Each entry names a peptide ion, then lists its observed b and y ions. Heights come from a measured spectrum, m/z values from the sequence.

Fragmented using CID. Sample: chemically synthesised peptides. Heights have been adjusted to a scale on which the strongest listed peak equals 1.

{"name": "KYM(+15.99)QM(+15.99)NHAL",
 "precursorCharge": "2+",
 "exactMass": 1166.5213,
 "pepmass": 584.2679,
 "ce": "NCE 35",
 "msms": [[518.721, 1.000, "b8++"], [483.202, 0.700, "b7++"], [567.260, 0.320, "b4"], [520.220, 0.210, "y8++"], [1039.434, 0.170, "y8"], [454.241, 0.080, "y4"], [965.397, 0.070, "b7"], [828.338, 0.060, "b6"], [340.198, 0.030, "y3"], [439.201, 0.030, "b3"], [729.335, 0.030, "y6"], [876.370, 0.030, "y7"], [203.139, 0.020, "y2"]]}

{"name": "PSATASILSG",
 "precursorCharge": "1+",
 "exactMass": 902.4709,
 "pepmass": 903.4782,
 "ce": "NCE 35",
 "msms": [[741.414, 1.000, "b8"], [828.446, 0.689, "b9"], [628.330, 0.581, "b7"], [428.214, 0.243, "b5"], [515.246, 0.230, "b6"], [357.177, 0.122, "b4"], [547.309, 0.068, "y6"], [719.393, 0.068, "y8"], [648.356, 0.041, "y7"], [476.271, 0.027, "y5"], [276.155, 0.014, "y3"]]}

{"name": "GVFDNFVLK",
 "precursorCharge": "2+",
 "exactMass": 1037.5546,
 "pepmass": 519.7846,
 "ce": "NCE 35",
 "msms": [[441.740, 1.000, "y7++"], [882.472, 0.280, "y7"], [735.404, 0.150, "y6"], [304.166, 0.040, "b3"], [157.097, 0.030, "b2"], [491.274, 0.030, "y8++"], [260.197, 0.020, "y2"], [506.334, 0.020, "y4"], [892.456, 0.020, "b8"]]}

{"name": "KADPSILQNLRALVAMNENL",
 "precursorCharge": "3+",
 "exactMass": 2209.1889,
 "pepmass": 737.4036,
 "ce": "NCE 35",
 "msms": [[760.451, 1.000, "b14++"], [861.490, 0.770, "b16++"], [795.970, 0.380, "b15++"], [983.033, 0.380, "b18++"], [710.917, 0.230, "b13++"], [1041.554, 0.220, "y19++"], [691.308, 0.200, "y6"], [918.512, 0.160, "b17++"], [489.230, 0.100, "y4"], [725.419, 0.080, "b7"], [620.271, 0.070, "y5"], [618.857, 0.040, "b11++"], [654.375, 0.040, "b12++"], [790.376, 0.040, "y7"], [246.145, 0.030, "y2"], [315.166, 0.020, "b3"], [375.187, 0.020, "y3"], [948.522, 0.020, "y17++"], [974.498, 0.020, "y9"], [540.806, 0.010, "b10++"], [612.335, 0.010, "b6"], [622.345, 0.010, "y11++"]]}

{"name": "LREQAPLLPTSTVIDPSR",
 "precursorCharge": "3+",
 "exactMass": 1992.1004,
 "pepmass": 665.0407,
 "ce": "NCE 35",
 "msms": [[703.904, 1.000, "b13++"], [587.315, 0.971, "y5"], [536.785, 0.824, "y10++"], [695.383, 0.809, "b6"], [921.552, 0.529, "b8"], [760.446, 0.353, "b14++"], [654.370, 0.338, "b12++"], [461.279, 0.323, "b8++"], [686.383, 0.279, "y6"], [527.294, 0.235, "b4"], [1072.563, 0.235, "y10"], [603.846, 0.221, "b11++"], [817.959, 0.206, "b15++"], [474.231, 0.191, "y4"], [787.431, 0.177, "y7"], [359.204, 0.147, "y3"], [598.331, 0.118, "b5"], [874.463, 0.118, "y8"], [560.330, 0.103, "b10++"], [593.327, 0.103, "y11++"], [808.468, 0.088, "b7"], [866.486, 0.088, "b16++"], [509.806, 0.074, "b9++"], [698.396, 0.059, "y13++"], [940.515, 0.059, "y17++"], [437.735, 0.044, "y8++"], [975.511, 0.044, "y9"], [399.235, 0.029, "b3"], [404.737, 0.029, "b7++"], [488.259, 0.029, "y9++"], [733.914, 0.029, "y14++"], [797.944, 0.029, "y15++"], [862.465, 0.029, "y16++"], [270.192, 0.015, "b2"], [294.161, 0.015, "y5++"], [394.219, 0.015, "y7++"]]}

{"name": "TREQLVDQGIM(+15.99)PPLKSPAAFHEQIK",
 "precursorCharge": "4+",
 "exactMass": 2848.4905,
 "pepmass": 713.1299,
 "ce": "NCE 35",
 "msms": [[781.938, 1.000, "y14++"], [855.456, 0.520, "y15++"], [940.509, 0.330, "y17++"], [521.628, 0.240, "y14+++"], [1062.051, 0.230, "y19++"], [628.341, 0.220, "b5"], [727.410, 0.190, "b6"], [570.804, 0.180, "b10++"], [842.437, 0.160, "b7"], [1027.517, 0.130, "b9"], [627.341, 0.090, "y17+++"], [670.028, 0.090, "y18+++"], [733.412, 0.090, "y13++"], [911.998, 0.090, "y16++"], [514.262, 0.080, "b9++"], [515.257, 0.080, "b4"], [692.848, 0.080, "b12++"], [644.322, 0.070, "b11++"], [654.357, 0.070, "y5"], [970.495, 0.070, "b8"], [1140.601, 0.070, "b10"], [1004.538, 0.060, "y18++"], [517.298, 0.050, "y4"], [564.296, 0.050, "y10++"], [864.788, 0.050, "y23+++"], [872.462, 0.050, "y7"], [327.682, 0.040, "y5++"], [520.780, 0.040, "y9++"], [608.334, 0.040, "y16+++"], [684.885, 0.040, "y12++"], [801.425, 0.040, "y6"], [901.802, 0.040, "b24+++"], [1287.636, 0.040, "b11"], [436.735, 0.030, "y7++"], [636.340, 0.030, "b17+++"], [821.774, 0.030, "y22+++"], [943.500, 0.030, "y8"], [989.525, 0.030, "b18++"], [1040.552, 0.030, "y9"], [1127.584, 0.030, "y10"], [364.208, 0.020, "b6++"], [401.216, 0.020, "y6++"], [421.722, 0.020, "b7++"], [472.253, 0.020, "y8++"], [489.277, 0.020, "y13+++"], [574.978, 0.020, "b15+++"], [683.698, 0.020, "b19+++"], [741.375, 0.020, "b13++"], [778.407, 0.020, "b21+++"], [779.087, 0.020, "y21+++"], [797.917, 0.020, "b14++"], [861.964, 0.020, "b15++"], [905.480, 0.020, "b16++"], [1025.043, 0.020, "b19++"], [1098.578, 0.020, "b20++"], [1111.586, 0.020, "y20++"], [258.156, 0.010, "b2"], [314.674, 0.010, "b5++"], [387.199, 0.010, "b3"], [388.255, 0.010, "y3"], [456.926, 0.010, "y12+++"], [485.751, 0.010, "b8++"], [660.019, 0.010, "b18+++"], [954.006, 0.010, "b17++"]]}

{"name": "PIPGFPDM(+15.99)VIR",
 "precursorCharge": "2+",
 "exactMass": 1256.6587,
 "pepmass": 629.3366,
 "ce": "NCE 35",
 "msms": [[524.268, 1.000, "y9++"], [1047.529, 0.130, "y9"], [746.387, 0.040, "y6"], [512.287, 0.020, "b5"], [211.144, 0.010, "b2"]]}

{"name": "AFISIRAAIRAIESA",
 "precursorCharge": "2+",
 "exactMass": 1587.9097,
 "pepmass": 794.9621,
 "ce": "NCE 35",
 "msms": [[706.922, 1.000, "b13++"], [759.436, 0.940, "y7"], [750.438, 0.520, "b14++"], [901.510, 0.280, "y9"], [830.488, 0.210, "b8"], [550.340, 0.140, "b10++"], [688.414, 0.140, "b6"], [629.367, 0.130, "y12++"], [943.572, 0.110, "b9"], [642.401, 0.100, "b12++"], [685.909, 0.100, "y13++"], [585.851, 0.090, "y11++"], [646.352, 0.080, "y6"], [1057.611, 0.050, "y10"], [529.309, 0.040, "y10++"], [419.214, 0.030, "y4"], [472.290, 0.030, "b9++"], [332.197, 0.020, "b3"], [532.313, 0.020, "b5"], [1099.673, 0.020, "b10"], [1170.695, 0.020, "y11"], [1257.727, 0.020, "y12"], [1370.811, 0.020, "y13"]]}

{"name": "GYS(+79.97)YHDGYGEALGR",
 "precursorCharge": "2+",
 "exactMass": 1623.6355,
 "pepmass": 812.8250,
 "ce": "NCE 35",
 "msms": [[619.283, 1.000, "y11++"], [822.410, 0.230, "y8"], [937.437, 0.230, "y9"], [602.326, 0.220, "y6"], [702.783, 0.170, "y12++"], [1074.496, 0.160, "y10"], [1237.560, 0.130, "y11"], [803.240, 0.110, "b6"], [416.262, 0.100, "y4"], [537.752, 0.100, "y10++"], [345.224, 0.070, "y3"], [688.213, 0.070, "b5"], [545.304, 0.040, "y5"], [1023.324, 0.040, "b8"], [697.258, 0.030, "b12++"], [1209.388, 0.030, "b10"], [725.769, 0.020, "b13++"], [784.314, 0.020, "y13++"], [1280.426, 0.020, "b11"], [1393.510, 0.020, "b12"], [232.140, 0.010, "y2"], [512.166, 0.010, "b8++"]]}

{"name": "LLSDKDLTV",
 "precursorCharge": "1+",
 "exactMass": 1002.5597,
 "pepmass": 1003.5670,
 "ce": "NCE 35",
 "msms": [[886.488, 1.000, "b8"], [785.440, 0.940, "b7"], [672.356, 0.320, "b6"], [777.399, 0.190, "y7"], [557.329, 0.120, "b5"], [575.340, 0.090, "y5"], [690.367, 0.070, "y6"], [429.234, 0.040, "b4"], [890.483, 0.020, "y8"]]}

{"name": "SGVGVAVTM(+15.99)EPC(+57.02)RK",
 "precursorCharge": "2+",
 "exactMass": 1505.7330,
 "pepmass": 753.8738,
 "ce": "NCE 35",
 "msms": [[1107.529, 1.000, "y9"], [560.297, 0.990, "y4"], [937.423, 0.980, "y7"], [632.313, 0.840, "y11++"], [1036.491, 0.640, "y8"], [689.340, 0.500, "y5"], [681.847, 0.300, "y12++"], [554.268, 0.270, "y9++"], [836.375, 0.250, "y6"], [400.219, 0.240, "b5"], [471.256, 0.230, "b6"], [603.802, 0.220, "y10++"], [570.325, 0.200, "b7"], [671.372, 0.170, "b8"], [947.450, 0.160, "b10"], [1263.618, 0.150, "y11"], [301.151, 0.130, "b4"], [710.358, 0.130, "y13++"], [518.749, 0.100, "y8++"], [1044.503, 0.100, "b11"], [469.215, 0.090, "y7++"], [303.214, 0.060, "y2"], [680.821, 0.060, "b13++"], [818.408, 0.060, "b9"], [1206.597, 0.060, "y10"], [244.129, 0.050, "b3"], [1360.635, 0.040, "b13"], [463.245, 0.030, "y3"], [1204.534, 0.030, "b12"]]}